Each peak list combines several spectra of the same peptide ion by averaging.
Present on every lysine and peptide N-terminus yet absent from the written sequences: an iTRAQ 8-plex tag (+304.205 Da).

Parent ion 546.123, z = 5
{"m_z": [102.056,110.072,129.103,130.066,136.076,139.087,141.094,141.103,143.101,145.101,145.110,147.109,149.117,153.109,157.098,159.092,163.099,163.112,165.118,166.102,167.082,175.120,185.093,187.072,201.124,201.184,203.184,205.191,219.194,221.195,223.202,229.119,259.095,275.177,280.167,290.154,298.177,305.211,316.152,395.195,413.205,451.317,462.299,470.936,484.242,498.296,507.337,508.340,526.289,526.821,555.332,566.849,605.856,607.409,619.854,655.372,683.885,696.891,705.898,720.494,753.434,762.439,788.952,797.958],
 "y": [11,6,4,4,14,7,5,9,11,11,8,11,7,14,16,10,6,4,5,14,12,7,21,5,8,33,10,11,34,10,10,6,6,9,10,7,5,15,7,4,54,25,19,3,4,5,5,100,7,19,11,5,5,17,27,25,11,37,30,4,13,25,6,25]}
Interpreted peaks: 451.317 is y1, 508.340 is y2, 607.409 is y3, 720.494 is y4, 566.849 is y8++, 462.299 is b2++, 526.821 is b3++, 555.332 is b4++, 619.854 is b5++, 655.372 is b6++, 705.898 is b7++, 762.439 is b8++, 797.958 is b9++, 696.891 is b7-H2O++, 753.434 is b8-H2O++, 788.952 is b9-H2O++, 129.103 is internal-VG-CO, 157.098 is internal-VG, 167.082 is internal-PS-H2O, 185.093 is internal-PS, 187.072 is internal-EG, 201.124 is internal-SL, 229.119 is internal-LD, 280.167 is internal-PSL-H2O, 298.177 is internal-PSL, 316.152 is internal-SLD, 413.205 is internal-PSLD, 526.289 is internal-PSLDL, 102.056 is imm. E, 159.092 is imm. W, 305.211 is intact tag
Shortlist: {"WKEGEATLAPSLDLVGK": "99%"}
PTMs: only the fixed ones; Theoretical neutral mass: 2725.5782 Da; From protein: Alkyl hydroperoxide reductase C (ahpC, P0AE08); Position in protein: 170-186; Species: Escherichia coli; Order not fixed by the main ion series: W1-K2, P10-D13

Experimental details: In terms of species, the sample is from Escherichia coli. Fragmentation method: HCD.